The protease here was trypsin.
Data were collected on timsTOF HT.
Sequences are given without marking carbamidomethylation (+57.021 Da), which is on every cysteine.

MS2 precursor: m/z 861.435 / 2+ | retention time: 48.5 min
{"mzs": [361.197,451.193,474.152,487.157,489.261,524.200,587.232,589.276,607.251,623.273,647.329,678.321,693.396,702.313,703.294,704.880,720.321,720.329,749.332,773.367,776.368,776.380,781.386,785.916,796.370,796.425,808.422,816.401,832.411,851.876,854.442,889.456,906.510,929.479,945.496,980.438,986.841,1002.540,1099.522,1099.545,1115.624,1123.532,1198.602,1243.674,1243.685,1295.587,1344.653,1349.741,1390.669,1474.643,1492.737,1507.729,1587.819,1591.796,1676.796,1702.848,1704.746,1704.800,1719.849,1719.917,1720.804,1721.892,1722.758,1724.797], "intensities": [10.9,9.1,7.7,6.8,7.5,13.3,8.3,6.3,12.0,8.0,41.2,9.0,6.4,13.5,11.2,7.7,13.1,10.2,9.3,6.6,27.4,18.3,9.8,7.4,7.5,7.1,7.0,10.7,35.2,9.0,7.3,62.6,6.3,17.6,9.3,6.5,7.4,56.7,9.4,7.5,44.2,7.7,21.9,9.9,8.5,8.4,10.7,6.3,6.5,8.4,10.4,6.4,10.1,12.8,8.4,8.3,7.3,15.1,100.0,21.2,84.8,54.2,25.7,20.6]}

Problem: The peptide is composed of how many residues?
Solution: 14 amino acid residues.

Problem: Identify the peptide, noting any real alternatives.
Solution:
1) NSNYQLLLESAQWR	0.99

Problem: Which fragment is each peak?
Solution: 361.20 is y(2); 489.26 is y(3); 607.25 is b(5); 647.33 is y(5); 702.31 is b(6)-H2O; 703.29 is b(6)-NH3; 720.33 is b(6); 776.37 is y(6); 816.40 is b(7)-NH3; 889.46 is y(7); 929.48 is b(8)-NH3; 1002.54 is y(8); 1115.62 is y(9); 1243.67 is y(10); 1344.65 is b(12)-NH3

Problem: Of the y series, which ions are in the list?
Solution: y2, y3, y5, y6, y7, y8, y9 and y10.

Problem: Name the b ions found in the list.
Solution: b5 and b6.

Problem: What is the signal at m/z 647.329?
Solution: Ion: y(5). m/z: 647.329. Corresponds to the last 5 residues (SAQWR), charge 1+.